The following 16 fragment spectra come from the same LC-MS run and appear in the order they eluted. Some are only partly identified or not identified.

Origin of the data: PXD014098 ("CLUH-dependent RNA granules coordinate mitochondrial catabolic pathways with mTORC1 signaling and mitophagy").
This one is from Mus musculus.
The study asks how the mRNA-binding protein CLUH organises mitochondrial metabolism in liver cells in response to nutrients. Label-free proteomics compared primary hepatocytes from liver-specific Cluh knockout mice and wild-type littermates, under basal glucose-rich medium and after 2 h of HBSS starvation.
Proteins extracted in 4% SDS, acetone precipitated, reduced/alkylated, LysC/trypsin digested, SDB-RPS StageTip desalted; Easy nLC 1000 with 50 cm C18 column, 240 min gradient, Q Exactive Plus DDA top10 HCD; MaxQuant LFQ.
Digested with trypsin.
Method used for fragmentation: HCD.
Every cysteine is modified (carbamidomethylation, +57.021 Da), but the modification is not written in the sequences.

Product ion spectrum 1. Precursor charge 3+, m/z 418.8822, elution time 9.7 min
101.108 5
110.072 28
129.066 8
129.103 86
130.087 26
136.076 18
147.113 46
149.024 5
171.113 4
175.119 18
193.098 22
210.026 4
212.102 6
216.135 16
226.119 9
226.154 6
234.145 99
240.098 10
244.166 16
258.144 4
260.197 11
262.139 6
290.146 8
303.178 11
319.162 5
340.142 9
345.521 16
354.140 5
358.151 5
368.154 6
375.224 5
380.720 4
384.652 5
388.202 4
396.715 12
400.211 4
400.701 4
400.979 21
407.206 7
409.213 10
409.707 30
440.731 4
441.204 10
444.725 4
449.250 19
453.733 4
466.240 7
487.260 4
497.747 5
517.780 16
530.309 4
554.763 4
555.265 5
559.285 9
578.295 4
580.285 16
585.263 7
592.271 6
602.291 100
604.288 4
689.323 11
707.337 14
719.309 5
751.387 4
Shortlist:
1. GYHHRTEINK - good, 85%
2. GYHHRTELNK - speculative, 15%
Modifications: none
Precursor mass error: -1.4 ppm
Peak identities (first sequence):
m/z 129.103: y1-H2O
m/z 147.113: y1
m/z 110.072: imm. H
m/z 130.087: y1-NH3
m/z 193.098: a2
m/z 449.250: y7++
m/z 136.076: imm. Y
m/z 345.521: y8+++
m/z 517.780: y8++
m/z 441.204: b7++
m/z 340.142: b3-H2O
m/z 358.151: b3
m/z 497.747: b8++
m/z 101.108: imm. K
m/z 380.720: y6++
m/z 440.731: y7-NH3++

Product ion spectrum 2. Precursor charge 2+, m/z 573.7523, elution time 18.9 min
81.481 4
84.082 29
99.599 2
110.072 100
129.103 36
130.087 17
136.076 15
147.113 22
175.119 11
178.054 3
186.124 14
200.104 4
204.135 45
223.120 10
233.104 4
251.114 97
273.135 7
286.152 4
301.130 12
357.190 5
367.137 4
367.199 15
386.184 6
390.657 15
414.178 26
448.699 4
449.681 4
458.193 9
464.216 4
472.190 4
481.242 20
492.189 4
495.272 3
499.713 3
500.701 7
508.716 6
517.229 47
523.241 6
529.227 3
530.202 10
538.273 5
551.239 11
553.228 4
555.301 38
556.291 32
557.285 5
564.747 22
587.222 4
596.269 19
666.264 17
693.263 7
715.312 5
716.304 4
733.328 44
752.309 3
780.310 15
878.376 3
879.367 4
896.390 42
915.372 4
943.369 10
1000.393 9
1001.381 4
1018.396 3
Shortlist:
1. [+42.0106]-AHYHDNYGK - firm, 99%
Modifications: acetylation on the N-terminus
Precursor mass error: +0.9 ppm
Peak identities:
m/z 110.072: imm. H
m/z 251.114: b2
m/z 517.229: y8++
m/z 204.135: y2
m/z 733.328: y6
m/z 896.390: y7
m/z 129.103: y1-H2O
m/z 84.082: imm. K-NH3
m/z 414.178: b3
m/z 564.747: p-H2O++
m/z 147.113: y1
m/z 481.242: y4
m/z 596.269: y5
m/z 666.264: b5
m/z 130.087: y1-NH3
m/z 780.310: b6
m/z 367.199: y3
m/z 136.076: imm. Y
m/z 390.657: b6++
m/z 186.124: y2-H2O
m/z 301.130: internal HY
m/z 551.239: b4
m/z 943.369: b7
m/z 530.202: internal YHDN
m/z 223.120: a2
m/z 1000.393: b8
m/z 273.135: internal HY-CO
m/z 500.701: b8++
m/z 523.241: a4
m/z 508.716: y8-NH3++
m/z 386.184: a3
m/z 715.312: y6-H2O
m/z 464.216: y4-NH3
m/z 915.372: a7
m/z 367.137: internal HDN
m/z 448.699: y7++
m/z 472.190: b7++
m/z 716.304: y6-NH3
m/z 233.104: b2-H2O
m/z 879.367: y7-NH3
m/z 492.189: b8-NH3++
m/z 878.376: y7-H2O
m/z 752.309: a6

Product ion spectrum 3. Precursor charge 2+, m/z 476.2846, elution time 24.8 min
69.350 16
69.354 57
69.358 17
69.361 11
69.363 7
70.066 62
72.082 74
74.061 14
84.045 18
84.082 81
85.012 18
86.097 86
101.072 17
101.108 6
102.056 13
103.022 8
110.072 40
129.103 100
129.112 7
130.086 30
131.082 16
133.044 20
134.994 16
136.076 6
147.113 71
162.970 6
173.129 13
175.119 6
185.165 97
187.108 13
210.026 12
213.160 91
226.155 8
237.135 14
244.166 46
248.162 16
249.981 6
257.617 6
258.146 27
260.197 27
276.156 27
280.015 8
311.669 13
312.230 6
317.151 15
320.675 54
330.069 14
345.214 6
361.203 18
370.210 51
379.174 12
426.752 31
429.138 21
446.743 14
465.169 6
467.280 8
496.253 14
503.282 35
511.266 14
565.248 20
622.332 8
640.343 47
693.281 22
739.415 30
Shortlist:
1. VLVHSATPK - firm, 99%
Modifications: none
Precursor mass error: -0.3 ppm
Peak identities:
m/z 129.103: y1-H2O
m/z 185.165: a2
m/z 213.160: b2
m/z 86.097: imm. L/I
m/z 84.082: imm. K-NH3
m/z 72.082: imm. V
m/z 147.113: y1
m/z 70.066: imm. P
m/z 320.675: y6++
m/z 370.210: y7++
m/z 640.343: y6
m/z 244.166: y2
m/z 110.072: imm. H
m/z 503.282: y5
m/z 426.752: y8++
m/z 739.415: y7
m/z 130.086: y1-NH3
m/z 361.203: y7-H2O++
m/z 237.135: internal VH
m/z 74.061: imm. T
m/z 311.669: y6-H2O++
m/z 467.280: p-H2O++
m/z 622.332: y6-H2O
m/z 226.155: y2-H2O
m/z 312.230: b3
m/z 345.214: y3
m/z 101.108: imm. K

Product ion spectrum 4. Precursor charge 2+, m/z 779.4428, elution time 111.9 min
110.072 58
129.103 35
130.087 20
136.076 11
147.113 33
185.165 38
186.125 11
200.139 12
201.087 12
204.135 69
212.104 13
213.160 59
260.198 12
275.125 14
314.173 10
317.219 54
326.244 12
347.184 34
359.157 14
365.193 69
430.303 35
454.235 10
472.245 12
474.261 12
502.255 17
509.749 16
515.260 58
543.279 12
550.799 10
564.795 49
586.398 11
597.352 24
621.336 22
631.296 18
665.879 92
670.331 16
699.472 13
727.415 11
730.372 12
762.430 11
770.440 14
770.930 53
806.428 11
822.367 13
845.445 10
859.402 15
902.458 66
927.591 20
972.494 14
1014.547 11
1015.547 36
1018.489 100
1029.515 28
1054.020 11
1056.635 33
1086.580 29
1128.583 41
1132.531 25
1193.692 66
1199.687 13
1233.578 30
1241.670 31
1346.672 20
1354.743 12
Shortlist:
1. NLHHEVELGVLLGK - firm, 99%
Modifications: none
Precursor mass error: +2.3 ppm
Peak identities:
m/z 665.879: y12++
m/z 365.193: b3
m/z 204.135: y2
m/z 1193.692: y11
m/z 213.160: internal VL
m/z 110.072: imm. H
m/z 515.260: b9++
m/z 317.219: y3
m/z 770.930: p-NH3++
m/z 564.795: b10++
m/z 1128.583: b10
m/z 185.165: internal VL-CO
m/z 430.303: y4
m/z 129.103: y1-H2O
m/z 347.184: b3-H2O
m/z 1056.635: y10
m/z 147.113: y1
m/z 1241.670: b11
m/z 1029.515: b9
m/z 597.352: y11++
m/z 621.336: b11++
m/z 927.591: y9
m/z 130.087: y1-NH3
m/z 631.296: b5
m/z 502.255: b4
m/z 859.402: b7
m/z 972.494: b8
m/z 770.440: p-H2O++
m/z 275.125: internal HH
m/z 699.472: y7
m/z 326.244: internal VLL
m/z 1354.743: b12
m/z 200.139: a2
m/z 730.372: b6
m/z 474.261: a4
m/z 586.398: y6
m/z 186.125: y2-H2O
Likely interfering peptide: ASAELALGENNEVLK (2+), giving y2 260.198, b4 359.157, b5 472.245, b6 543.279, y8 902.458, y9 1015.547, y10 1086.580

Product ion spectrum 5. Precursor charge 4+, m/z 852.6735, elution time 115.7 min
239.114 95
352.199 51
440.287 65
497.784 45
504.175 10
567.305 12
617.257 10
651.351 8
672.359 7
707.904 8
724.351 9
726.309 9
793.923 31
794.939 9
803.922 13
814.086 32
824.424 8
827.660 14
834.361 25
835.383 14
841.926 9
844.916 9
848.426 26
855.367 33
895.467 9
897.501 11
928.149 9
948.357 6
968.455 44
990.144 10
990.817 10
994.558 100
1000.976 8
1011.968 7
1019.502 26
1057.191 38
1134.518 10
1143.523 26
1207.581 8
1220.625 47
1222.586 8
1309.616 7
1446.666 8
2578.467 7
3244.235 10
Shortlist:
1. THLCDVEIPGQGPMRESNYTKPGGTLEPPVK - good, 90%
Modifications: only the fixed ones
Precursor mass error: -0.0 ppm
Peak identities:
m/z 994.558: y10
m/z 239.114: b2
m/z 440.287: y4
m/z 352.199: b3
m/z 1220.625: y23++
m/z 497.784: y10++
m/z 968.455: b8
m/z 1057.191: y29+++
m/z 855.367: b7
m/z 814.086: y23+++
m/z 848.426: p-NH3++++
m/z 1019.502: y28+++
m/z 1143.523: b20++
m/z 897.501: y9
m/z 990.144: b27+++
m/z 1134.518: b20-H2O++
m/z 504.175: internal CDVE
m/z 1207.581: b21++

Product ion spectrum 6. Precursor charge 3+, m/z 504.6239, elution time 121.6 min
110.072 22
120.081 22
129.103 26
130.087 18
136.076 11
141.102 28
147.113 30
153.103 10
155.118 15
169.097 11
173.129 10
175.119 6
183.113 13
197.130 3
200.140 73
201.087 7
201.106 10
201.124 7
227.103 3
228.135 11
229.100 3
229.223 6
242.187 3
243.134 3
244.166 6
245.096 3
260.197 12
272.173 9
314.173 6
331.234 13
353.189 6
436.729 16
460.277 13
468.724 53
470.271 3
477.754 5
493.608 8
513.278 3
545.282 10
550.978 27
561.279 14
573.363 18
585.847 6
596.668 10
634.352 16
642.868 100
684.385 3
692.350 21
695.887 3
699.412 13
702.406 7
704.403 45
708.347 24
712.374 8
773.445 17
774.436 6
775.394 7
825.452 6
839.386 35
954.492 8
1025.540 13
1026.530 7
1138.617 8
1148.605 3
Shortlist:
1. NINRLQAEIEALK - firm, 99%
Modifications: none
Precursor mass error: +2.1 ppm
Peak identities:
m/z 642.868: y11++
m/z 200.140: a2
m/z 147.113: y1
m/z 129.103: y1-H2O
m/z 130.087: y1-NH3
m/z 573.363: y5
m/z 773.445: y7
m/z 634.352: y11-NH3++
m/z 331.234: y3
m/z 460.277: y4
m/z 699.412: y12++
m/z 260.197: y2
m/z 228.135: b2
m/z 702.406: y6
m/z 585.847: y10++
m/z 314.173: internal AEI
m/z 242.187: y2-H2O

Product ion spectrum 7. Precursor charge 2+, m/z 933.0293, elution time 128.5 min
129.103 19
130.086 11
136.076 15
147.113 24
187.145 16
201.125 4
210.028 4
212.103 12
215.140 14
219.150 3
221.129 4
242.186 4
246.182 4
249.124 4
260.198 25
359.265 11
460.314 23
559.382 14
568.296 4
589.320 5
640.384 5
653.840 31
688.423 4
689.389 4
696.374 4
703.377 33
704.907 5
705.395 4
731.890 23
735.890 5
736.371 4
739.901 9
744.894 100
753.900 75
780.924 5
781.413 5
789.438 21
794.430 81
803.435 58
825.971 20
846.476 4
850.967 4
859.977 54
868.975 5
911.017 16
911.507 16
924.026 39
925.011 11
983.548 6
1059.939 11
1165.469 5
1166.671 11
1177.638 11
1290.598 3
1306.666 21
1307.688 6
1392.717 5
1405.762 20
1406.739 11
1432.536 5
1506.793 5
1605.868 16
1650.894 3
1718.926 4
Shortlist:
1. TILEELGARGHEVTVLK - firm, 99%
Modifications: none
Precursor mass error: +1.2 ppm
Peak identities:
m/z 744.894: b14-H2O++
m/z 794.430: b15-H2O++
m/z 753.900: b14++
m/z 803.435: b15++
m/z 859.977: b16++
m/z 924.026: p-H2O++
m/z 703.377: b13++
m/z 653.840: b12++
m/z 260.198: y2
m/z 147.113: y1
m/z 460.314: y4
m/z 1306.666: b12
m/z 825.971: y15++
m/z 1405.762: b13
m/z 129.103: y1-H2O
m/z 1605.868: b15
m/z 187.145: a2
m/z 215.140: b2
m/z 559.382: y5
m/z 1177.638: b11
m/z 1166.671: y11
m/z 130.086: y1-NH3
m/z 359.265: y3
m/z 983.548: b9
m/z 640.384: y12++
m/z 589.320: b11++
m/z 1506.793: b14
m/z 704.907: y13++
m/z 850.967: b16-H2O++
m/z 201.125: internal VT
m/z 242.186: y2-H2O
m/z 688.423: y6
m/z 568.296: b5-H2O
m/z 1718.926: b16
m/z 696.374: y13-NH3++
m/z 1650.894: y15

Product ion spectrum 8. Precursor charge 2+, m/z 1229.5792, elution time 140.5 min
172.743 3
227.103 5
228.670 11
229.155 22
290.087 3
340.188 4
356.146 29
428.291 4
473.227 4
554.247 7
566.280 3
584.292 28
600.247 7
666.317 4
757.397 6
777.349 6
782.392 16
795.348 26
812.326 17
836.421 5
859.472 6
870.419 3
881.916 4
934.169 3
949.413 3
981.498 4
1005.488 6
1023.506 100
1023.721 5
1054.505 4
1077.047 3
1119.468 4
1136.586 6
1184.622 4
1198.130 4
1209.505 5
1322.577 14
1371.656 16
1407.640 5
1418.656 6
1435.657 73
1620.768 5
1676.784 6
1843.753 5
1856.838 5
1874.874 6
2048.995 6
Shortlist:
1. M[+15.9949]LSHDPDPNGELLPGSPTPEEPI - good, 90%
Modifications: oxidation on M1
Precursor mass error: +2.8 ppm
Peak identities:
m/z 1023.506: y10
m/z 1435.657: b13
m/z 356.146: internal PEE
m/z 584.292: y5
m/z 229.155: y2
m/z 812.326: b7
m/z 1371.656: b13-CH4SO
m/z 782.392: y7
m/z 1322.577: b12
m/z 600.247: b5
m/z 554.247: internal PTPEE
m/z 1005.488: y10-H2O
m/z 1874.874: b18
m/z 1136.586: y11
m/z 1676.784: b16
m/z 227.103: internal PE
m/z 1856.838: b18-H2O
m/z 1209.505: b11
m/z 340.188: y3-H2O
m/z 566.280: y5-H2O

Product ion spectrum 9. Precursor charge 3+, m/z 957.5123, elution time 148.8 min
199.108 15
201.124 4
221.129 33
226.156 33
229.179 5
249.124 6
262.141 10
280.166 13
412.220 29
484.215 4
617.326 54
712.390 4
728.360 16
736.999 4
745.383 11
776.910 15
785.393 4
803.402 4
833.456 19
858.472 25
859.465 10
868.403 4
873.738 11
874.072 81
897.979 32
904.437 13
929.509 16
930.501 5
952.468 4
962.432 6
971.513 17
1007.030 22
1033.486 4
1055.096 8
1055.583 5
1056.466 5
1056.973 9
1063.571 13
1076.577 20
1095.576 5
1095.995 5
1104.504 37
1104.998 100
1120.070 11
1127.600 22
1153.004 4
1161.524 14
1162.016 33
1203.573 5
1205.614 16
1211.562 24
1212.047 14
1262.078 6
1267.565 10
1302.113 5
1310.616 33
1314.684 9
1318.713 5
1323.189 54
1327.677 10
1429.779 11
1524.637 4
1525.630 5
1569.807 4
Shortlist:
1. PKPINVRVTTMDAELEFAIQPNTTGK - good, 90%
Modifications: none
Precursor mass error: +5.0 ppm
Peak identities:
m/z 1323.189: y24++
m/z 617.326: y6
m/z 226.156: b2
m/z 897.979: b16++
m/z 858.472: y8
m/z 1127.600: b20++
m/z 1007.030: b18++
m/z 1076.577: y10
m/z 833.456: b15++
m/z 971.513: b17++
m/z 929.509: y9
m/z 728.360: y7-NH3
m/z 1205.614: y11
m/z 776.910: b14++
m/z 1063.571: b19++
m/z 745.383: y7
m/z 1314.684: y24-NH3++
m/z 1318.713: y12
m/z 712.390: b13++

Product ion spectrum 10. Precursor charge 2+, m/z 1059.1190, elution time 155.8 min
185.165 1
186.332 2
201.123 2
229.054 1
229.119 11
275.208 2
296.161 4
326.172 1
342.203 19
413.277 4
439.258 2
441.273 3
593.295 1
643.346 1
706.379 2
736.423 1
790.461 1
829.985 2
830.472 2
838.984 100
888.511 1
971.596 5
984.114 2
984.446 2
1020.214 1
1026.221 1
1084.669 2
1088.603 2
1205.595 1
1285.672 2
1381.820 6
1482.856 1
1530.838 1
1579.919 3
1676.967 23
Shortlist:
1. VELVPPTPAEIPTAIQSVKK - good, 90%
Modifications: none
Precursor mass error: +4.3 ppm
Peak identities:
m/z 838.984: y16++
m/z 1676.967: y16
m/z 342.203: b3
m/z 229.119: b2
m/z 1381.820: y13
m/z 971.596: y9
m/z 296.161: internal PPT
m/z 413.277: a4
m/z 1579.919: y15
m/z 441.273: b4
m/z 829.985: y16-H2O++
m/z 830.472: y16-NH3++
m/z 275.208: y2
m/z 201.123: a2
m/z 439.258: internal ELVP
m/z 1084.669: y10
m/z 888.511: y17++
m/z 790.461: y15++
m/z 736.423: b7
m/z 593.295: internal PPTPAE
m/z 1482.856: y14

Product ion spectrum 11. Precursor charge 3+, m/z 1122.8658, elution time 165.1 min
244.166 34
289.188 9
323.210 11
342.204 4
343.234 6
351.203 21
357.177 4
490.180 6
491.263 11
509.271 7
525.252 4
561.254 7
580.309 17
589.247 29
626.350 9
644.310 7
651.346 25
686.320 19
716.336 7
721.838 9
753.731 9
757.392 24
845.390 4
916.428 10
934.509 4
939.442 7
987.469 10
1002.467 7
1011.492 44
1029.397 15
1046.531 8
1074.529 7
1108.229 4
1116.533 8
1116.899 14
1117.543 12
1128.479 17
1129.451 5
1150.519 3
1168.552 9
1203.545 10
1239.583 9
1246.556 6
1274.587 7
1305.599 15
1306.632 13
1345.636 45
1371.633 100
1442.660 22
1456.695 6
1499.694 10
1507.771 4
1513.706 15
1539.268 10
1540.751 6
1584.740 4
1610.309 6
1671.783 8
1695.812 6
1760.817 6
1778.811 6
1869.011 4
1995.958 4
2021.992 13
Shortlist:
1. IQDVGLMPM[+15.9949]GGMVPGPVSAAAPASEAAEEEDVPK - tentative, 60%
2. IQDVGLMPMGGM[+15.9949]VPGPVSAAAPASEAAEEEDVPK - tentative, 40%
Peak identities (first sequence):
m/z 1371.633: y13
m/z 1345.636: b13
m/z 1011.492: y21++
m/z 244.166: y2
m/z 589.247: internal PM[+15.9949]GGMV
m/z 757.392: b7
m/z 1442.660: b14
m/z 351.203: internal VPGP
m/z 686.320: y13++
m/z 1305.599: y27++
m/z 1513.706: y15
m/z 2021.992: y21
m/z 1117.543: y23-H2O++
m/z 1203.545: y11
m/z 1499.694: b15
m/z 916.428: y8
m/z 987.469: y9
m/z 626.350: b6
m/z 721.838: y14++
m/z 1671.783: y17
m/z 509.271: internal PGPVSA
m/z 716.336: y6
m/z 1002.467: y21-H2O++
m/z 1274.587: y12
m/z 490.180: internal PM[+15.9949]GGM
m/z 1246.556: b12
m/z 343.234: y3
m/z 1695.812: b17
m/z 1995.958: b21
m/z 1584.740: y16
m/z 845.390: y7
m/z 357.177: b3

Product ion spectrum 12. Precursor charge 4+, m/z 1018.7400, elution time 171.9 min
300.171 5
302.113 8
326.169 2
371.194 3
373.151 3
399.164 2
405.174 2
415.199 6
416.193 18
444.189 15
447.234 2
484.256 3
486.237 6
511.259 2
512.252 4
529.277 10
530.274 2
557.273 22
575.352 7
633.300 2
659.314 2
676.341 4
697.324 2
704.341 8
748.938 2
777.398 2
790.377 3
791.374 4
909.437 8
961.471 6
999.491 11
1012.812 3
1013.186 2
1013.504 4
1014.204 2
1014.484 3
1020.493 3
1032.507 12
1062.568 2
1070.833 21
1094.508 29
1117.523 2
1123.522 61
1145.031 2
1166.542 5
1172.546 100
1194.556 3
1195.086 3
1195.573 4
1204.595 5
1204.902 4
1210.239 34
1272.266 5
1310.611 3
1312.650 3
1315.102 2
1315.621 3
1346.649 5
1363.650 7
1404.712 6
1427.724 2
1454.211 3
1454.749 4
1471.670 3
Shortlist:
1. AADWLFSADVNRPPGSTVYTCMLNQRGGTESDLTVSR - good, 90%
Modifications: only the fixed ones
Precursor mass error: +2.3 ppm
Peak identities:
m/z 1172.546: y32+++
m/z 1123.522: y31+++
m/z 1210.239: y33+++
m/z 1094.508: y19++
m/z 557.273: b5
m/z 1070.833: y29+++
m/z 416.193: a4
m/z 444.189: b4
m/z 1032.507: y28+++
m/z 999.491: y27+++
m/z 529.277: a5
m/z 704.341: b6
m/z 909.437: y25+++
m/z 302.113: internal DW
m/z 1363.650: y25++
m/z 575.352: y5
m/z 486.237: internal ADWL
m/z 961.471: y26+++
m/z 415.199: internal DWL
m/z 1346.649: b12
m/z 300.171: internal WL
m/z 1272.266: y34+++
m/z 1166.542: b32+++
m/z 791.374: b7
m/z 676.341: a6
m/z 373.151: internal ADW
m/z 1310.611: y35+++
m/z 790.377: b15-H2O++
m/z 1194.556: y21++
m/z 1014.484: p-NH3++++
m/z 777.398: y7
m/z 1315.102: y24++

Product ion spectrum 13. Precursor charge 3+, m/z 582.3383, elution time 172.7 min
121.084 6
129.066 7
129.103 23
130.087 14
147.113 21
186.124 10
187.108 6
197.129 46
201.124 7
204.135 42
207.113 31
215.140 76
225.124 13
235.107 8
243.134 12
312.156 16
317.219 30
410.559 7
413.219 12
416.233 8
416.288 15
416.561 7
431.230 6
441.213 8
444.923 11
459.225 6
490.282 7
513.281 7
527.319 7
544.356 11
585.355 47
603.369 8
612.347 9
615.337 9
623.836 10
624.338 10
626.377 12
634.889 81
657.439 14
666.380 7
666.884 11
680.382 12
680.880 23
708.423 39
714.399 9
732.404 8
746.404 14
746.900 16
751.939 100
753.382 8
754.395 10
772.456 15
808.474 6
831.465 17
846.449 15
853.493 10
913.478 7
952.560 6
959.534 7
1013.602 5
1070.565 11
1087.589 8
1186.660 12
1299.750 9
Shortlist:
1. ELSFVRLQDLQVLGK - firm, 99%
Modifications: none
Precursor mass error: +2.7 ppm
Peak identities:
m/z 751.939: y13++
m/z 634.889: y11++
m/z 215.140: a2
m/z 585.355: y10++
m/z 204.135: y2
m/z 708.423: y12++
m/z 207.113: internal SF-CO
m/z 317.219: y3
m/z 129.103: y1-H2O
m/z 147.113: y1
m/z 312.156: b3-H2O
m/z 416.288: y4
m/z 772.456: y7
m/z 130.087: y1-NH3
m/z 225.124: b2-H2O
m/z 243.134: b2
m/z 626.377: y11-NH3++
m/z 1070.565: b9-H2O
m/z 186.124: y2-H2O
m/z 714.399: b6-H2O
m/z 732.404: b6
m/z 235.107: internal SF
m/z 527.319: y5-NH3
m/z 513.281: internal RLQD
m/z 201.124: internal LS
m/z 808.474: y14++
m/z 459.225: b4-H2O
m/z 187.108: y2-NH3
m/z 1013.602: y9

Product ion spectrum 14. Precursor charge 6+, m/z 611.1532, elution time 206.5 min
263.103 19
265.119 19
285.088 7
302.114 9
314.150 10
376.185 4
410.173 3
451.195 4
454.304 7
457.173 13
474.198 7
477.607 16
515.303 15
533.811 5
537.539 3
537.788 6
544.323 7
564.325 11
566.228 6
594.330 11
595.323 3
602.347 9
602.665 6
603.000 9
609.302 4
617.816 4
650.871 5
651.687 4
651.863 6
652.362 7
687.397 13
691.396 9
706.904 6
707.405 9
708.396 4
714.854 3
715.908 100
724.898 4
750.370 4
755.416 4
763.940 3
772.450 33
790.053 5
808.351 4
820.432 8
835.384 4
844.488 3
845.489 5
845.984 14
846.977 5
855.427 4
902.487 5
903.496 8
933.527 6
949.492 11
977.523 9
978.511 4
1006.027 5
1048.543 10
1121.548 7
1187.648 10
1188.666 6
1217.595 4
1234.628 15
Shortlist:
1. TYWDLEFPHPVLPNFDFIGGLHCRPAKPLPK - good, 90%
Modifications: only the fixed ones
Precursor mass error: +1.4 ppm
Peak identities:
m/z 715.908: y13++
m/z 772.450: y14++
m/z 263.103: internal FD
m/z 265.119: b2
m/z 477.607: y13+++
m/z 515.303: y14+++
m/z 845.984: y15++
m/z 687.397: y12++
m/z 564.325: y15+++
m/z 302.114: internal WD
m/z 603.000: y16+++ M+1
m/z 602.347: y10++
m/z 903.496: y16++
m/z 474.198: internal PNFD
m/z 544.323: internal PHPVL
m/z 454.304: y4
m/z 1188.666: y21++
m/z 602.665: y16+++
m/z 566.228: b4
m/z 533.811: y9++
m/z 651.687: y17+++
m/z 451.195: b3
m/z 376.185: internal DFI
m/z 855.427: b14++
m/z 808.351: b6
m/z 763.940: y14-NH3++
m/z 410.173: internal FDF

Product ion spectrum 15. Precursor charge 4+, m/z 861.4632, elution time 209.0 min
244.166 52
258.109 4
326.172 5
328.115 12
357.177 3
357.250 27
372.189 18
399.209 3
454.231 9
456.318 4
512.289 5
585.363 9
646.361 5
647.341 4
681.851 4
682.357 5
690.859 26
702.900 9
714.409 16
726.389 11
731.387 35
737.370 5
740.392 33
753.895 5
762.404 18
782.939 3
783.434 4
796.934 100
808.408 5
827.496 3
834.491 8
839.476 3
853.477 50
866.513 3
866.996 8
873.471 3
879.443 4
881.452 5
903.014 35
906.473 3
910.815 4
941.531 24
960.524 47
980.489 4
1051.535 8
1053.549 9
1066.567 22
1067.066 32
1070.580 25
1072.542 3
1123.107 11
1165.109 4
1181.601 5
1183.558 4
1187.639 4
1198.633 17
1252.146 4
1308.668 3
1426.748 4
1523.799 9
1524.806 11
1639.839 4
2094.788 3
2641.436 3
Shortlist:
1. GMPLLHSVRSSGASVLIVDPDLQENLEEVLPK - firm, 99%
Modifications: none
Precursor mass error: +1.7 ppm
Peak identities:
m/z 796.934: b16++
m/z 244.166: y2
m/z 853.477: b17++
m/z 960.524: b19++
m/z 903.014: b18++
m/z 731.387: b15-H2O++
m/z 740.392: b15++
m/z 1067.066: y19-NH3++
m/z 357.250: y3
m/z 690.859: b14++
m/z 1070.580: y9
m/z 941.531: y8
m/z 1066.567: b21++
m/z 762.404: y13++
m/z 1198.633: y10
m/z 714.409: y6
m/z 328.115: internal DPD
m/z 1524.806: y13 M+1
m/z 1123.107: b22++
m/z 1053.549: y9-NH3
m/z 1523.799: y13
m/z 585.363: y5
m/z 454.231: internal PDLQ
m/z 753.895: y13-NH3++
m/z 512.289: b5
m/z 326.172: internal PDL
m/z 682.357: b14-H2O++ M+1
m/z 1181.601: y10-NH3
m/z 258.109: internal QE
m/z 647.341: b13++
m/z 681.851: b14-H2O++
m/z 1426.748: y12
m/z 456.318: y4
m/z 357.177: internal DLQ
m/z 399.209: b4
m/z 827.496: y7
m/z 1308.668: b25++

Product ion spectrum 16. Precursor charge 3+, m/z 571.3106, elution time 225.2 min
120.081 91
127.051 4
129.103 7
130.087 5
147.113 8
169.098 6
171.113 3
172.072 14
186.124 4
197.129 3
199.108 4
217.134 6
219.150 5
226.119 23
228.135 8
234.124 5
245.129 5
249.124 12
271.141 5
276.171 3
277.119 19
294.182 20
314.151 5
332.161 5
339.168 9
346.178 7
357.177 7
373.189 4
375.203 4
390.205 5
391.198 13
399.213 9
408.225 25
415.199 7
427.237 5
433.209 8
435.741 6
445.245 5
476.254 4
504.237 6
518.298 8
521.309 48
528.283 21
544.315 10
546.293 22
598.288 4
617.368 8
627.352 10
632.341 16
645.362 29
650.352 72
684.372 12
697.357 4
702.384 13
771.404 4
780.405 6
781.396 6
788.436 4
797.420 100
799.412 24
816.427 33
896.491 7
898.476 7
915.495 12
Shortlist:
1. TPFSLVGNVFELNFK - good, 90%
Modifications: none
Precursor mass error: +6.9 ppm
Peak identities:
m/z 797.420: y6
m/z 120.081: imm. F
m/z 650.352: y5
m/z 521.309: y4
m/z 816.427: b8
m/z 645.362: b6
m/z 408.225: y3
m/z 546.293: b5
m/z 528.283: b5-H2O
m/z 294.182: y2
m/z 277.119: internal FE
m/z 632.341: y5-H2O
m/z 172.072: internal GN
m/z 391.198: y3-NH3
m/z 702.384: b7
m/z 684.372: b7-H2O
m/z 915.495: b9
m/z 249.124: internal FE-CO
m/z 627.352: b6-H2O
m/z 544.315: internal PFSLV
m/z 339.168: internal ELN-H2O
m/z 399.213: y6++
m/z 147.113: y1
m/z 433.209: b4
m/z 228.135: internal LN
m/z 617.368: a6
m/z 518.298: a5
m/z 896.491: y7
m/z 357.177: internal ELN
m/z 346.178: b3
m/z 129.103: y1-H2O
m/z 415.199: b4-H2O
m/z 898.476: b9-NH3
m/z 217.134: internal PF-CO
m/z 390.205: y6-H2O++
m/z 314.151: internal PFS-H2O
m/z 445.245: internal PFSL
m/z 332.161: internal PFS
m/z 245.129: internal PF
m/z 130.087: y1-NH3
m/z 271.141: internal VGN
m/z 788.436: a8
m/z 375.203: internal LNF
m/z 199.108: b2
m/z 171.113: a2
m/z 276.171: y2-H2O